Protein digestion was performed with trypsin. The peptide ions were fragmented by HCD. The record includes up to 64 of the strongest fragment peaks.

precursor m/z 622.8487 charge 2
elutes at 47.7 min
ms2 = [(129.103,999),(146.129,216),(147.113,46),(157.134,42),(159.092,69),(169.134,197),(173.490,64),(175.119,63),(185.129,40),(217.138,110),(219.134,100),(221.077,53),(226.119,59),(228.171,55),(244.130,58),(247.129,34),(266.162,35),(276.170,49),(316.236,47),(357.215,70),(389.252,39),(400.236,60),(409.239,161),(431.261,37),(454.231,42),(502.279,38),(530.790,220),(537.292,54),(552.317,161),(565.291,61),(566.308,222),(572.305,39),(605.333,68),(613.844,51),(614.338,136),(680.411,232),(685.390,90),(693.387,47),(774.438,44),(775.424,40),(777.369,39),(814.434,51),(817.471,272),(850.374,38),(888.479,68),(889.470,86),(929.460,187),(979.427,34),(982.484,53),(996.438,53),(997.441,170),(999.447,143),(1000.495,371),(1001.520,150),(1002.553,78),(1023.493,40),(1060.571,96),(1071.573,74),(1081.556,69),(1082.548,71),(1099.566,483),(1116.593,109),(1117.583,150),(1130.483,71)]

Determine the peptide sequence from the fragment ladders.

The precursor ion (m/z 622.8487, charge 2+) has a neutral mass of 1243.683 Da.

y ions in order from the C-terminus, measured from water plus a proton (19.018):
y1 175.119: +156.101 = R
y2 276.170: +101.051 = T
y3 389.252: +113.082 = L/I
y4 552.317: +163.065 = Y
y5 680.411: +128.094 = K
y6 817.471: +137.060 = H
y8 1060.571: +243.100 = tentatively D + Q, or E + N, or G + W, order unknown
Remaining mass between the last y ion and MH+: 184.12 = tentatively A + L/I, order unknown

b-ion series, N-terminus onward, starting at 1.007 (a proton):
b2 185.129: +184.122 = tentatively A + L/I, order unknown
b? 565.291: +380.162 = an unassigned stretch
b? 693.387: +128.096 = K

So far the sequence reads <184.122><243.100>HKYLTR, with masses in place of the unread parts. I and L are not distinguished.

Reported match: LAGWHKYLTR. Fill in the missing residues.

LA accounts for the 184.122 gap (calc. 184.121).
GW accounts for the 243.100 gap (calc. 243.101).
Whole peptide: calculated 1243.683 Da, measured 1243.683.

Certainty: very high
Ions assigned: 157.13 (a2), 159.09 (imm. W), 175.12 (y1), 185.13 (b2), 276.17 (y2), 389.25 (y3), 400.24 (y6-H2O²⁺), 409.24 (y6²⁺), 502.28 (y7²⁺), 530.79 (y8²⁺), 537.29 (a5), 552.32 (y4), 565.29 (b5), 566.31 (y9²⁺), 613.84 (prec-H2O²⁺), 614.34 (prec-NH3²⁺), 680.41 (y5), 693.39 (b6), 817.47 (y6), 1060.57 (y8)